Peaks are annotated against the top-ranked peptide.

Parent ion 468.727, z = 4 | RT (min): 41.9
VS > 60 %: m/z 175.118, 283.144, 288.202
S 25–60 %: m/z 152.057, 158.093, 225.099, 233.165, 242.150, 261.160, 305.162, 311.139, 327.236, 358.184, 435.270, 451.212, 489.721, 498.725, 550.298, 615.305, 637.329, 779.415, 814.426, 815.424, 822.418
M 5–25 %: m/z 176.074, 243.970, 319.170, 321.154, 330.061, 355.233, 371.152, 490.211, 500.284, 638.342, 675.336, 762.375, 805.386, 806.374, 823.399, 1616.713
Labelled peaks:
* 175.12 = y1 +R
* 288.20 = y2 +L
* 435.27 = y3 +F
* 550.30 = y4 +N[+0.9840]
* 637.33 = y5 +S
* 319.17 = y5^2+
* 779.42 = y7 +AA
* 225.10 = b2 +SH
* 498.73 = b9^2+
* 158.09 = y1-NH3
* 762.38 = y7-NH3
* 489.72 = b9-H2O^2+
* 490.21 = b9-NH3^2+
* 233.17 = int(FL-CO)
* 261.16 = int(FL)
Proposed peptides:
- SHDTKPNDTPAASN[+0.9840]FLR	near certain
Chemical formula: C79H122N24O29; Theoretical neutral mass: 1870.8810 Da; Explained intensity: 48%; Bond coverage: 8 of 16; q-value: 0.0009; Measured neutral mass: 1870.879 Da; Stretches of unproven order: S1-H2, D3-T9

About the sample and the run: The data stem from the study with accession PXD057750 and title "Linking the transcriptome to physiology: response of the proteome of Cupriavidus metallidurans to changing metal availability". Sample source (organism): Cupriavidus metallidurans CH34. Recorded for this sample: medium: Tris-buffered mineral salt medium with sodium gluconate. Protein cleavage by trypsin. Instrument and fragmentation method: Orbitrap Exploris 480, HCD.